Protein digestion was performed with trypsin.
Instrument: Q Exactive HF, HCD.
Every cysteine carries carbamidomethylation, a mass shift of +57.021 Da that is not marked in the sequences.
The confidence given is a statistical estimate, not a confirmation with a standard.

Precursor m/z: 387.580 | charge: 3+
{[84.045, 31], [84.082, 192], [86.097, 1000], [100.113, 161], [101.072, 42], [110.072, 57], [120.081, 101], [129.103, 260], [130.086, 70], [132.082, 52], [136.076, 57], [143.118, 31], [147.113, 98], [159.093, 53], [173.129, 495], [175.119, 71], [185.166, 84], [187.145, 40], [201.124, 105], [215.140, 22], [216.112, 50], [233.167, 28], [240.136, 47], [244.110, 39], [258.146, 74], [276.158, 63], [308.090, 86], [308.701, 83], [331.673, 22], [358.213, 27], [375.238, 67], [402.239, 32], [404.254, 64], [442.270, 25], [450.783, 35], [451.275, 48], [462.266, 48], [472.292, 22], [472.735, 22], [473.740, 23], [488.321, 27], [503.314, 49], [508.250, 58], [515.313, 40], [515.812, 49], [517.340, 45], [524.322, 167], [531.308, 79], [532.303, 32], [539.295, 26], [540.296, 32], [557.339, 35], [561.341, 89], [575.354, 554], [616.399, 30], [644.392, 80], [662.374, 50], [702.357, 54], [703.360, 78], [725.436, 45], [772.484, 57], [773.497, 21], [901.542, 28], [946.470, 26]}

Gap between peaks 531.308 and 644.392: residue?
Peak-to-peak difference 113.084; matches leucine or isoleucine (L/I), residue mass 113.084.

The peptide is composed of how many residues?
9 amino acid residues.

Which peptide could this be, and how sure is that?
LFRNILKEK, 0.99

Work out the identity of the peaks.
* 147.113 = y1
* 276.158 = y2
* 404.254 = y3
* 517.340 = y4
* 450.783 = y7²⁺
* 524.322 = y8²⁺
* 531.308 = b4
* 644.392 = b5
* 129.103 = y1-H2O
* 130.086 = y1-NH3
* 258.146 = y2-H2O
* 442.270 = y7-NH3²⁺
* 515.313 = y8-H2O²⁺
* 515.812 = y8-NH3²⁺
* 233.167 = a2
* 503.314 = a4
* 616.399 = a5
* 84.045 = immonium E-H2O
* 84.082 = immonium K-NH3
* 86.097 = immonium L/I
* 120.081 = immonium F

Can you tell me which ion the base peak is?
m/z 86.097 = immonium L/I; the immonium ion of leucine or isoleucine.

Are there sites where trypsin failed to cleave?
Missed sites: 2, after R3 and K7.

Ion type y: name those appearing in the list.
y1, y2, y3, y4, y7 and y8.